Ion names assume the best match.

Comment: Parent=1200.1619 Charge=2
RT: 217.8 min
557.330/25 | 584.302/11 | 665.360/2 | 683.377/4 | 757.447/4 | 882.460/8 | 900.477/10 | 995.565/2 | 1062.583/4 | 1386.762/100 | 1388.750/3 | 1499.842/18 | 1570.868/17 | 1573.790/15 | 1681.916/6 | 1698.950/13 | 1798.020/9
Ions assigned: 557.330 y5 | 584.302 b7-18 | 683.377 b8-18 | 757.447 y7 | 882.460 b10-18 | 900.477 b10 | 995.565 b11-18 | 1062.583 y10 | 1386.762 y13 | 1499.842 y14 | 1570.868 y15 | 1681.916 y16-17 | 1698.950 y16 | 1798.020 y17
Rank 1: TLSATGAVQALPQVTGFSLPEIAK
Reliability: 0.90
Other candidates: none
Modifications: none; Precursor mass error: -0.6 ppm; Bonds covered: 8 of 23; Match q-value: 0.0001; Protein: Glycosyl transferase, group 2 family protein (PP_1793, Q88LY3); Location: 782-805; Neutral mass: 2398.309 Da

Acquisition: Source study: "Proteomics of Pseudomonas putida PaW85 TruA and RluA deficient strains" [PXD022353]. The sample analysed here came from Pseudomonas putida KT2440. Sample conditions: strain: PaW85 (KT2440 isogenic); material: whole cells; genotype: wild type; medium: M9 glucose + casamino acids; time: mid-log phase. Protein cleavage by trypsin. Run on LTQ Orbitrap XL.